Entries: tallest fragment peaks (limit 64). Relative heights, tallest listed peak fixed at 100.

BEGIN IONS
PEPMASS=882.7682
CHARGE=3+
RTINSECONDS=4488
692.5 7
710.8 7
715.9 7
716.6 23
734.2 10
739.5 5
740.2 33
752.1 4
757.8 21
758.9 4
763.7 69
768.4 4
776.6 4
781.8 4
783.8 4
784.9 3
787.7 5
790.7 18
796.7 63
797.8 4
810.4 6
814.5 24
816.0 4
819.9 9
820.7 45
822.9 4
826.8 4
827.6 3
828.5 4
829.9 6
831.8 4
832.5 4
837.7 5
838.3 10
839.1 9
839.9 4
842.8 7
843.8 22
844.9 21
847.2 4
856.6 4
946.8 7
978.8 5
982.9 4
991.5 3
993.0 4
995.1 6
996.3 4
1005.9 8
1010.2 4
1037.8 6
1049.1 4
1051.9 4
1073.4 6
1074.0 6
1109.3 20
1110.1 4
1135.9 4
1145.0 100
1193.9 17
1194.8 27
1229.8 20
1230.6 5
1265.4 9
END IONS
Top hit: DKASQGTFSGANSGLNPGRDNAAAVAAV [good, 90%]
Modified residues: none
Formula: C109H176N36O41
Calculated mass: 2645.2794 Da
Error: +1.3 ppm
Share of listed intensity explained: 39%
Bond coverage: 5 of 27
Organism: Schizosaccharomyces pombe
Measured neutral mass: 2645.283 Da
Peak labels:
  1109.3 b23^2
  1145.0 b24^2 +A
  763.7 b24^3
  796.7 b25^3 +V
  1229.8 b26^2 +A
  1265.4 b27^2 +A
  843.8 b27^3

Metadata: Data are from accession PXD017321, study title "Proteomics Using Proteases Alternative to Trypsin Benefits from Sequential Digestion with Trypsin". Species of origin: Schizosaccharomyces pombe OY26. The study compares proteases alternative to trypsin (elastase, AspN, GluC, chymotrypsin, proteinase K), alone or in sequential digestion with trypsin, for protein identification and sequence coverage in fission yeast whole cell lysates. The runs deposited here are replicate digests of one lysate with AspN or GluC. Sample conditions: strain: oy26; material: whole cell lysate; extract: in-gel digest with AspN. Proteolytic enzyme: Asp-N. Note that the data were acquired on LTQ Orbitrap Elite with CID fragmentation. Low-resolution MS/MS; allow 0.5 m/z on fragment masses.